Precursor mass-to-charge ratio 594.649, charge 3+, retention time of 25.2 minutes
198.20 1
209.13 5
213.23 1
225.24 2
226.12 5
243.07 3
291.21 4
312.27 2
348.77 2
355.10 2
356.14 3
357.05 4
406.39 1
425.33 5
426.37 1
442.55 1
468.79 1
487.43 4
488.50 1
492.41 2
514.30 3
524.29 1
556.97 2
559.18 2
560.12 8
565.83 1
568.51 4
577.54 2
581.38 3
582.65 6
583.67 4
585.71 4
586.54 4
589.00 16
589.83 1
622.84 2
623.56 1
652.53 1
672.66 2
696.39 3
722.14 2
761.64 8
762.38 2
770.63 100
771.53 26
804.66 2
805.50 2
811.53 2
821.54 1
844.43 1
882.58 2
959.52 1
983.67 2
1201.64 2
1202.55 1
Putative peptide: NKPVVNFTADDGVIHR (99%)
Elemental formula: C78H124N24O24
Calculated monoisotopic mass: 1780.9220 Da
Share of listed intensity explained: 56%
Cleavages seen: 7 of 15
Observed mass: 1780.925 Da
Labelled peaks: 770.63 is y14++; 589.00 is p-H2O+++; 425.33 is y3; 226.12 is b2-NH3; 291.21 is y5++; 581.38 is y5; 696.39 is y6; 243.07 is b2; 672.66 is y12++; 348.77 is y6++; 811.53 is y7; 804.66 is b15++; 225.24 is b2-H2O; 1201.64 is b11; 426.37 is y3 isotope; 1202.55 is b11 isotope

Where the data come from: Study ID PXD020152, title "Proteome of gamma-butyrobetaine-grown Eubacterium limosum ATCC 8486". In terms of species, the sample is from Eubacterium limosum. Experimental condition: strain: ATCC 8486; genome: CP019962.1; material: cells; treatment: gamma-butyrobetaine as growth substrate; dose: 50 mM; medium: defined anaerobic low salt medium. Digest: trypsin. For these measurements the instrument was Orbitrap Fusion. Fragment masses are of low resolution, good to about 0.5 m/z.